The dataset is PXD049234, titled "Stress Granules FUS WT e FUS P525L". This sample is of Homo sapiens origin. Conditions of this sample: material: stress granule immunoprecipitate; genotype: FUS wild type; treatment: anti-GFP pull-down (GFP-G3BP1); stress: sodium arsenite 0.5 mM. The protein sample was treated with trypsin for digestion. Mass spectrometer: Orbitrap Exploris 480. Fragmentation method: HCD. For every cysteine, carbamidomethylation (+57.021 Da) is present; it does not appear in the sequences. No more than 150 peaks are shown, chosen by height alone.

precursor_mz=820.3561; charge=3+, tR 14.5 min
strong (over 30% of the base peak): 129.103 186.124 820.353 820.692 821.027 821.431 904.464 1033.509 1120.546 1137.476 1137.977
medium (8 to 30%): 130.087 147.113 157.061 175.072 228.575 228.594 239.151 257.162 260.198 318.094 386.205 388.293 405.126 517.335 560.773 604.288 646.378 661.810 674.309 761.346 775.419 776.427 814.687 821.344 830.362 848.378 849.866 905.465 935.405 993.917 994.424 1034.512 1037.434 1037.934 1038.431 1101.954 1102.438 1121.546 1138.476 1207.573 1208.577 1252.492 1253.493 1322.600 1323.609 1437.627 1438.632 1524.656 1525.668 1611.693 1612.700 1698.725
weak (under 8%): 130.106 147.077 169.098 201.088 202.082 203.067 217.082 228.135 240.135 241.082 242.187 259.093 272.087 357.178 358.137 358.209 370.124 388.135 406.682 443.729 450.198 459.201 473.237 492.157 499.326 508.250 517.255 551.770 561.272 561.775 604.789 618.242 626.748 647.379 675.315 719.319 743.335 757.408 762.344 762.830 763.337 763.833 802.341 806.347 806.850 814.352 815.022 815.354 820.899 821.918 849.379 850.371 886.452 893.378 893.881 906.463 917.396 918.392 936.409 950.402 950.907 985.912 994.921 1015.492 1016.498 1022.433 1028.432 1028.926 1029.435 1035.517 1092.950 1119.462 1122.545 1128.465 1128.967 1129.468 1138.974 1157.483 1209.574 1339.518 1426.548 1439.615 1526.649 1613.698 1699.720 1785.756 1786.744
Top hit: GKAESSNSSSSDDSSEEEEEKLK - 0.99
Explained intensity: 88%
Protein's organism: Homo sapiens
Measured neutral mass: 2458.046 Da
Peaks accounted for: 129.103 y1-H2O, 130.087 y1-NH3, 130.106 y1-H2O M+1, 147.077 internal SS-CO, 147.113 y1, 157.061 internal SS-H2O, 169.098 b2-NH3, 175.072 internal SS, 186.124 b2, 201.088 internal AE, 202.082 internal SN, 203.067 internal SD, 217.082 internal ES, 239.151 b3-H2O, 240.135 b3-NH3, 241.082 internal EE-H2O, 242.187 y2-H2O, 257.162 b3, 259.093 internal EE, 260.198 y2, 318.094 internal SDD, 358.209 a4, 370.124 internal EEE-H2O, 386.205 b4, 388.135 internal EEE, 388.293 y3, 405.126 internal SSDD, 443.729 y7-H2O²⁺, 459.201 b10-H2O²⁺, 473.237 b5, 499.326 y4-H2O, 508.250 y8-H2O²⁺, 517.255 y8²⁺, 517.335 y4, 551.770 y9-H2O²⁺, 560.773 y9²⁺, 561.272 y9²⁺ M+1, 561.775 y9²⁺ M+2, 604.288 y10²⁺, 604.789 y10²⁺ M+1, 618.242 b13-NH3²⁺, 626.748 b13²⁺, 646.378 y5, 647.379 y5 M+1, 661.810 y11²⁺, 674.309 b7, 675.315 b7 M+1, 719.319 y12²⁺, 743.335 b8-H2O, 757.408 y6-H2O, 761.346 b8, 762.344 b8 M+1, 762.830 y13²⁺, 763.337 y13²⁺ M+1, 763.833 y13²⁺ M+2, 775.419 y6, 776.427 y6 M+1, 806.347 y14²⁺, 806.850 y14²⁺ M+1, 814.352 precursor-H2O³⁺, 814.687 precursor-H2O³⁺ M+1, 815.022 precursor-H2O³⁺ M+2, 815.354 precursor-H2O³⁺ M+3, 820.353 precursor³⁺, 820.692 precursor³⁺ M+1, 821.027 precursor³⁺ M+2, 830.362 b9-H2O, 848.378 b9, 849.379 b9 M+1, 849.866 y15²⁺, 850.371 y15²⁺ M+1, 886.452 y7-H2O, 893.378 y16²⁺, 893.881 y16²⁺ M+1, 904.464 y7, 905.465 y7 M+1, 906.463 y7 M+2, 917.396 b10-H2O, 918.392 b10-H2O M+1, 935.405 b10, 936.409 b10 M+1, 950.402 y17²⁺, 950.907 y17²⁺ M+1, 993.917 y18²⁺, 994.424 y18²⁺ M+1, 994.921 y18²⁺ M+2, 1015.492 y8-H2O, 1016.498 y8-H2O M+1, 1022.433 b11, 1028.432 y19-H2O²⁺, 1028.926 y19-NH3²⁺, 1029.435 y19-NH3²⁺ M+1, 1033.509 y8, 1034.512 y8 M+1, 1035.517 y8 M+2, 1037.434 y19²⁺, 1037.934 y19²⁺ M+1, 1038.431 y19²⁺ M+2, 1092.950 y20-H2O²⁺, 1101.954 y20²⁺, 1119.462 b12-H2O, 1120.546 y9, 1121.546 y9 M+1, 1122.545 y9 M+2, 1128.465 y21-H2O²⁺, 1128.967 y21-H2O²⁺ M+1, 1129.468 y21-H2O²⁺ M+2, 1137.476 b12, 1138.476 b12 M+1, 1207.573 y10, 1208.577 y10 M+1, 1209.574 y10 M+2, 1252.492 b13, 1253.493 b13 M+1, 1322.600 y11, 1323.609 y11 M+1, 1339.518 b14, 1426.548 b15, 1437.627 y12, 1438.632 y12 M+1, 1524.656 y13, 1525.668 y13 M+1, 1611.693 y14, 1612.700 y14 M+1, 1613.698 y14 M+2, 1698.725 y15, 1699.720 y15 M+1, 1785.756 y16